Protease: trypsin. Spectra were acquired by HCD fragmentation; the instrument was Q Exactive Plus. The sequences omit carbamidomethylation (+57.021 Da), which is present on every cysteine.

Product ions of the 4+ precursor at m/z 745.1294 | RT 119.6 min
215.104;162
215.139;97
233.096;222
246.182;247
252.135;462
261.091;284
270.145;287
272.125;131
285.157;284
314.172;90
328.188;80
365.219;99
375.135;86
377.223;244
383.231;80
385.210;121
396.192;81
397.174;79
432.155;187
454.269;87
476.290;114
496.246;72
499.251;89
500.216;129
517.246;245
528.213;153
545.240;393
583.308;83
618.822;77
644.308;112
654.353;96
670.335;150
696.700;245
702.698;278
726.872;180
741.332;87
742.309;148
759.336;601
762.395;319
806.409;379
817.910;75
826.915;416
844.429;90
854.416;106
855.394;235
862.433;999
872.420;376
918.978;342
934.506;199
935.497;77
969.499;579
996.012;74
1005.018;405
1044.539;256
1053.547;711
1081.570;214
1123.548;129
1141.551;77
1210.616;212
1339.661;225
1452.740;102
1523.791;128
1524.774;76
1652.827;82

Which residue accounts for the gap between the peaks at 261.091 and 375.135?
Taking the difference yields 114.044, in agreement with asparagine (N), residue mass 114.043.

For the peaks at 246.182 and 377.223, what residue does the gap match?
Gap 131.041: methionine (M), residue mass 131.040.

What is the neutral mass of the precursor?
The m/z less the proton mass (1.00728), all multiplied by 4, is 2976.488 Da.

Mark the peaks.
215.104 → internal VD
215.139 → internal TL
233.096 → a2
246.182 → y2
252.135 → internal PAT-H2O
261.091 → b2
270.145 → internal PAT
272.125 → internal AEA
285.157 → internal NGI
314.172 → internal LAE
328.188 → internal IVD
375.135 → b3
377.223 → y3
383.231 → internal LPAT
385.210 → internal GIVD
432.155 → b4
454.269 → internal PATLA
476.290 → y4
517.246 → a5
528.213 → b5-NH3
545.240 → b5
583.308 → internal PATLAE
644.308 → b6
670.335 → y11++
702.698 → y19+++
726.872 → y12++
741.332 → b7-H2O
742.309 → b7-NH3
759.336 → b7
762.395 → y13++
806.409 → y7
817.910 → y14-H2O++
826.915 → y14++
844.429 → a8
854.416 → b8-H2O
855.394 → b8-NH3
862.433 → y15++
872.420 → b8
918.978 → y16++
934.506 → y8
969.499 → y17++
996.012 → y18-H2O++
1005.018 → y18++
1044.539 → y19-H2O++
1053.547 → y19++
1081.570 → y9
1123.548 → b11-H2O
1141.551 → b11
1210.616 → y10
1339.661 → y11
1452.740 → y12
1523.791 → y13
1652.827 → y14

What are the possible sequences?
#1 MENGIVDLPATLAEALEEFKSNEVMVK, confident

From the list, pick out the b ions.
b2, b3, b4, b5, b6, b7, b8 and b11.